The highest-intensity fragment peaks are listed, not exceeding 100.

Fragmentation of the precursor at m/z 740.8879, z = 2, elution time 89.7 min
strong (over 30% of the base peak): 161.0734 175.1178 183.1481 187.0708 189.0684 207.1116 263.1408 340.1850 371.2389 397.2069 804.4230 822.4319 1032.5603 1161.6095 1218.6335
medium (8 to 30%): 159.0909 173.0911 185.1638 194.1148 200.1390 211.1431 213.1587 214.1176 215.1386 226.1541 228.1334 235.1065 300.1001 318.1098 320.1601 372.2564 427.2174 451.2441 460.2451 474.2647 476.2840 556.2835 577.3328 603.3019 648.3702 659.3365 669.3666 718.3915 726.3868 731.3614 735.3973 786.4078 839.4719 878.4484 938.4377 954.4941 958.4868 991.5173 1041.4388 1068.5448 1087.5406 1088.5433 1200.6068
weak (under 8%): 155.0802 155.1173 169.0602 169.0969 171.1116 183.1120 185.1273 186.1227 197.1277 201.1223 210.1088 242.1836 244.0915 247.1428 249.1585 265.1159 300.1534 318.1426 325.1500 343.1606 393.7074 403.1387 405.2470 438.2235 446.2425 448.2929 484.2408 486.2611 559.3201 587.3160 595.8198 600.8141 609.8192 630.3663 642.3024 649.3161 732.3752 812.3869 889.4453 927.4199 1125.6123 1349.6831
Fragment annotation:
b2	242.1836
y2	263.1408
int. EGM-H2O	300.1001
int. IEG	300.1534
int. EGM	318.1098
y3	320.1601
int. PIE	340.1850
int. ASSP	343.1606
int. PIEG	397.2069
b3	405.2470
int. SPIE	427.2174
b9-H2O^2+	451.2441
b9^2+	460.2451
b4	476.2840
b5-H2O	559.3201
b5	577.3328
b12-H2O^2+	600.8141
b12^2+	609.8192
b6-H2O	630.3663
b6	648.3702
y6	659.3365
precursor-NH3^2+	732.3752
b7	735.3973
b8-H2O	804.4230
b8	822.4319
b10	1032.5603
b11	1161.6095
b12-H2O	1200.6068
b12	1218.6335
b13	1349.6831
Likeliest peptide: KLYATASSPIEGML
Estimated probability: 0.99
Theoretical neutral mass: 1479.7643 Da
Precursor error: -2.1 ppm
Share of listed intensity explained: 42%
Backbone bonds with an ion: 12 of 13
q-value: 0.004
Measured neutral mass: 1479.761 Da
Order taken from the database: K1-L2

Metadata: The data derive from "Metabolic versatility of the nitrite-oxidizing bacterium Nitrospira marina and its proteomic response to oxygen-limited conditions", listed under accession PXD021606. Species sampled: Nitrospira marina Nb-295. Sample details: strain: Nb-295; material: cells. Digestion was done with trypsin. MS used: Q Exactive.